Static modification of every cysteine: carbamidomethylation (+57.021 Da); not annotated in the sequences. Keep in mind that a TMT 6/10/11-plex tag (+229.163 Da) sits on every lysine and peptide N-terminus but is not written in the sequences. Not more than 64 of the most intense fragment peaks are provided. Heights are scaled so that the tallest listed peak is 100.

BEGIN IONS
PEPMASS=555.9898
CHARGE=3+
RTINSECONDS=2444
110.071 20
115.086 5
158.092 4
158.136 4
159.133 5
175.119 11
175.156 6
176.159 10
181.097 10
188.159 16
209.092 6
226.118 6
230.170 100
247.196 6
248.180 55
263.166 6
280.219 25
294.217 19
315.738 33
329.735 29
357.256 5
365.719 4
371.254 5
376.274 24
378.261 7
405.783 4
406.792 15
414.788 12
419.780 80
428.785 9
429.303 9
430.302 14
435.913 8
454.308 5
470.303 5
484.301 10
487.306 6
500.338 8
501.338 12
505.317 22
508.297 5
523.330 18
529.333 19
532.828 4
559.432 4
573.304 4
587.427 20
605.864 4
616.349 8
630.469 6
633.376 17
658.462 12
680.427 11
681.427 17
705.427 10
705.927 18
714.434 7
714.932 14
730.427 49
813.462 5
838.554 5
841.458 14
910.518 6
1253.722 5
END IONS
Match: KAPT[Phospho]PQEK
Conf.: 0.99
Mods: phosphorylation on T4
Chemical formula: C63[13C]12H128N14[15N]3O22P
Calculated monoisotopic mass: 1664.9471 Da
Precursor mass error: +0.3 ppm
Bonds covered: 7 of 7
Protein: General transcription factor IIF subunit 1 (GTF2F1, P35269)
Matched peaks:
cleaved tag 230.170
b(1)++ 294.217
b(2)++ 329.735
y(4)++ 365.719
y(1) 376.274
b(3)++ 378.261
b(4)-H3PO4++ 419.780
y(2)-H2O 487.306
y(2) 505.317
parent-H3PO4+++ 523.330
a(1) 559.432
b(1) 587.427
y(3)-NH3 616.349
a(2) 630.469
y(3) 633.376
b(2) 658.462
y(4) 730.427
y(5)-H3PO4 813.462
b(4)-H3PO4 838.554
y(6)-H3PO4 910.518

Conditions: Sample source (organism): Homo sapiens. The digestion used trypsin. For these measurements the instrument was Q Exactive.